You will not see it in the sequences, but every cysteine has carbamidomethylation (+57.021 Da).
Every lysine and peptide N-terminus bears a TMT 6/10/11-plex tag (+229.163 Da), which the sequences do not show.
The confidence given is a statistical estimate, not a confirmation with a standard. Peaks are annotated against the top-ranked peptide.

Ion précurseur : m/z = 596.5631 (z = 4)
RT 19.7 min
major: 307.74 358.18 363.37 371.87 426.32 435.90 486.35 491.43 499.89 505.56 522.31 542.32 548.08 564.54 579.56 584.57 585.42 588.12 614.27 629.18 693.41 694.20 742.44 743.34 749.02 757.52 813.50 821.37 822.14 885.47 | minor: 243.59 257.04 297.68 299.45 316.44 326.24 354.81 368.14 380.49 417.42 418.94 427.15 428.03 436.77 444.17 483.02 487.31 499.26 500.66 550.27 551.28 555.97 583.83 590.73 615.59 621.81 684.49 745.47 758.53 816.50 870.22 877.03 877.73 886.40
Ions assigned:
522.31	y4
579.56	y10(2+)
629.18	y11(2+) +V
693.41	y12(2+) +E
757.52	y13(2+) +Q
505.56	y13(3+)
821.37	y14(2+) +Q
548.08	y14(3+)
885.47	y15(2+) +Q
358.18	b1 +Q
486.35	b2 +Q
307.74	b3(2+) +Q
742.44	b4 +Q
371.87	b4(2+)
435.90	b5(2+) +Q
487.31	b2 13C
743.34	b4 13C
Putative IDs:
1. QQQQQQEVDRPGPLSYPR, 99%
Modified residues: only the fixed ones; Chemical formula: C99[13C]4H164N31[15N]O33; Cleavages seen: 9 of 17; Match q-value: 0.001; Source protein: Ataxin-3 (Atxn3, Q9CVD2); Taxon: Mus musculus; Residues whose order the peaks leave open: D9-L14, S15-R18

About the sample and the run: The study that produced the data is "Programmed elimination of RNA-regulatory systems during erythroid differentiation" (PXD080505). Species in the dataset: Homo sapiens and Mus musculus. The sample: material: sorted blood reticulocytes; method: TMT multiplexed, SPS-MS3 with FAIMS; fraction: BPRP fraction 08. Digestion enzyme: trypsin. Fragmentation: CID. The fragment scans are low resolution (about ±0.5 m/z).